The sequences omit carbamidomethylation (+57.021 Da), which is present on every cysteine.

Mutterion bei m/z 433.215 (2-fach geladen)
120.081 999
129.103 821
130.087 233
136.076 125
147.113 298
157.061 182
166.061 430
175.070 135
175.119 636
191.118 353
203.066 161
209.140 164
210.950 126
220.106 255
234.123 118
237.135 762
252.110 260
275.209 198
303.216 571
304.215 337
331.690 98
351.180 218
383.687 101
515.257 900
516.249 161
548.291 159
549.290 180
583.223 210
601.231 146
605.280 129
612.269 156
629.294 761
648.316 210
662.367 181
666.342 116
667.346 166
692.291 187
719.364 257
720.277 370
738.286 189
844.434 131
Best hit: VHNPAGDR, highly likely, 95%
Formula: C35H56N14O12 | Theoretical neutral mass: 864.4202 Da | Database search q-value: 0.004 | Precursor neutral mass: 864.415 Da | Residues the ladder does not order: P4-D7
Marked peaks:
  175.119 y_1
  209.140 a_2
  237.135 b_2
  351.180 b_3
  383.687 y_7^2
  515.257 y_5
  612.269 y_6-NH3
  629.294 y_6

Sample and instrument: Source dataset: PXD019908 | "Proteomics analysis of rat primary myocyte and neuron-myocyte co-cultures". Derived from Rattus norvegicus. Experimental condition: material: neonatal cardiomyocyte and sympathetic neuron co-culture cells; treatment: co-culture with sympathetic stellate neurons. The peptides come from proteins digested with trypsin. Source instrument: Q Exactive.